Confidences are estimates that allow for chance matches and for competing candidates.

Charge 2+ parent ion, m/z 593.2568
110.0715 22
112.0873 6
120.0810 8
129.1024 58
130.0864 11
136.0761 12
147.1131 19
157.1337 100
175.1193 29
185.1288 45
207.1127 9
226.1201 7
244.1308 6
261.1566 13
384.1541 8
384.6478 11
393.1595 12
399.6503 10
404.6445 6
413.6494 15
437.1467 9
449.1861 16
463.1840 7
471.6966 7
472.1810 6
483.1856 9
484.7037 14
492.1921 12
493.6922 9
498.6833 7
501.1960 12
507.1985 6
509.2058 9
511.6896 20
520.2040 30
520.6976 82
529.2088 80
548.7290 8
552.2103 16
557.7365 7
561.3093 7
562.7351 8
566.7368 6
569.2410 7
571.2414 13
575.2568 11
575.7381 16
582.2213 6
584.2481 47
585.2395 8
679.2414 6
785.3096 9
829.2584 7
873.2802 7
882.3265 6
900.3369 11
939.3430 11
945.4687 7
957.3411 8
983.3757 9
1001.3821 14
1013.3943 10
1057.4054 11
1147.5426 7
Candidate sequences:
#1 ALTDADNSVNK + a calcium ion in place of two protons (+37.947 Da) (site open) (90%)
From protein: Laminin subunit alpha-3 (LAMA3, Q16787); Species: Homo sapiens; Precursor neutral mass: 1184.499 Da
Assignments: 129.1024 y1-H2O; 130.0864 y1-NH3; 147.1131 y1; 157.1337 a2; 185.1288 b2; 244.1308 y2-NH3; 261.1566 y2; 384.1541 y7-H2O++; 384.6478 y7-NH3++; 393.1595 y7++; 492.1921 y9-H2O++; 501.1960 y9++; 548.7290 y10-H2O++; 557.7365 y10++; 584.2481 parent-H2O++; 785.3096 y7; 882.3265 y8-H2O; 900.3369 y8; 983.3757 y9-H2O; 1001.3821 y9

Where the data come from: The biological source of the sample is Homo sapiens. Experimental condition: material: integrin adhesion complexes from keratinocytes; time: 72 h culture; extract: DTBP-crosslinked integrin adhesion complex isolation, in-gel trypsin digestion. Enzymatic digestion was performed using trypsin. Tandem mass spectra were obtained on Q Exactive HF.